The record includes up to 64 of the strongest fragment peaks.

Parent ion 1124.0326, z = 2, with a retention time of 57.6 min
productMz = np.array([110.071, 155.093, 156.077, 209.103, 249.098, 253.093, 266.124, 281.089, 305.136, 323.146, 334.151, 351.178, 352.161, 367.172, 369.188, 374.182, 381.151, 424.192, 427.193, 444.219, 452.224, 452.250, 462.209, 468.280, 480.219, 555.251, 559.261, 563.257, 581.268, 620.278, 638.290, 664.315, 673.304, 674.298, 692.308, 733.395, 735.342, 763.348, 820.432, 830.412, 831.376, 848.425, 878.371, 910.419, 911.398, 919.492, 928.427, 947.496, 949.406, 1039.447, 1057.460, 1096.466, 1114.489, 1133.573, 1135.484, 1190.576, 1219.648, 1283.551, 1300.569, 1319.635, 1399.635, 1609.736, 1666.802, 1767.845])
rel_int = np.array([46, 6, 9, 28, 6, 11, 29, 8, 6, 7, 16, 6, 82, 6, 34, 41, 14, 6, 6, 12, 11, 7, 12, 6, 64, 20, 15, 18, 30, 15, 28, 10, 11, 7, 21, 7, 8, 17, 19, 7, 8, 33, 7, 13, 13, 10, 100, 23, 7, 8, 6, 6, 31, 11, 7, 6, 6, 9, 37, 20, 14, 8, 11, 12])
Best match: VDHQTGPIVWGEPGTNGQHAF
Est. probability: 0.99
Molecular formula: C100H143N29O31 | Precursor error: +0.1 ppm | Intensity explained: 81% | Cleavages seen: 14 of 20 | Source protein: Glucose-6-phosphate isomerase (GPI, P06744) | Position in protein: 371-391 | Stretches of unproven order: V1-H3, G14-T15, G17-Q18, H19-F21
Annotated peaks: 110.07 immonium H, 209.10 int. HA, 253.09 int. DH, 266.12 int. HQ, 323.15 int. GQH, 334.15 b3-H2O, 352.16 b3, 367.17 int. HQT, 374.18 y3, 381.15 int. DHQ, 424.19 int. HQTG, 427.19 int. PGTNG, 452.22 a4, 462.21 b4-H2O, 480.22 b4, 555.25 int. PGTNGQ, 559.26 y5, 563.26 b5-H2O, 581.27 b5, 620.28 b6-H2O, 638.29 b6, 673.30 y6, 735.34 b7, 820.43 a8, 830.41 b8-H2O, 831.38 y8, 848.43 b8, 910.42 y9-H2O, 911.40 y9-NH3, 919.49 a9, 928.43 y9, 947.50 b9, 1057.46 y10, 1114.49 y11, 1133.57 b10, 1283.55 y12-NH3, 1300.57 y12, 1319.64 b12, 1399.64 y13, 1666.80 y16, 1767.85 y17

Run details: Species: Homo sapiens. Conditions of this sample: clinical group: histologically normal; time: adult; material: urinary bladder; extract: basic reversed-phase peptide fractionation; method: basic reversed-phase fractionation, LTQ Orbitrap Elite; fraction: 10. The data were collected using HCD fragmentation.